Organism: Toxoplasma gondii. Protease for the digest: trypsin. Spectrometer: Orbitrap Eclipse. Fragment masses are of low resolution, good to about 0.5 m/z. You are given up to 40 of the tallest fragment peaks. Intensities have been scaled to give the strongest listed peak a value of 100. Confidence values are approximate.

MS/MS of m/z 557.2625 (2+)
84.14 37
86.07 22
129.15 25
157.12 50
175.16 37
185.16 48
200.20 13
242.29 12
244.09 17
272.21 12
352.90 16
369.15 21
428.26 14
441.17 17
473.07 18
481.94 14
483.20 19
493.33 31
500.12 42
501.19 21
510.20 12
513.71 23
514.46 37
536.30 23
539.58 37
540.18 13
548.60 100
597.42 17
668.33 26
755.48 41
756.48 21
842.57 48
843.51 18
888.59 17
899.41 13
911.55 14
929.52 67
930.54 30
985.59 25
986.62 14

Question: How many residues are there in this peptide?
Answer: 11 residues long.

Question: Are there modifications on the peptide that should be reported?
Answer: No, there is none to report.

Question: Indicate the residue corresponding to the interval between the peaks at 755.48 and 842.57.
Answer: A difference of 87.09 is observed; it matches serine (S), residue mass 87.03.

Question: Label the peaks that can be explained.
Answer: 157.12 is a2, 175.16 is y1, 185.16 is b2, 244.09 is a3, 272.21 is b3, 428.26 is b5-H2O, 493.33 is y4-NH3, 510.20 is y4, 548.60 is precursor-H2O++, 597.42 is y5, 668.33 is y6, 755.48 is y7, 756.48 is y7 isotope, 842.57 is y8, 843.51 is y8 isotope, 911.55 is y9-H2O or a10, 929.52 is y9, 930.54 is y9 isotope

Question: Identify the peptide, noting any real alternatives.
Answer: SPSSSASSFTR
Confidence: very high

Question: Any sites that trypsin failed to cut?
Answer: The peptide contains none.

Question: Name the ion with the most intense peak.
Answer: Peak at m/z 548.60, assigned precursor-H2O++: the whole peptide after loss of water.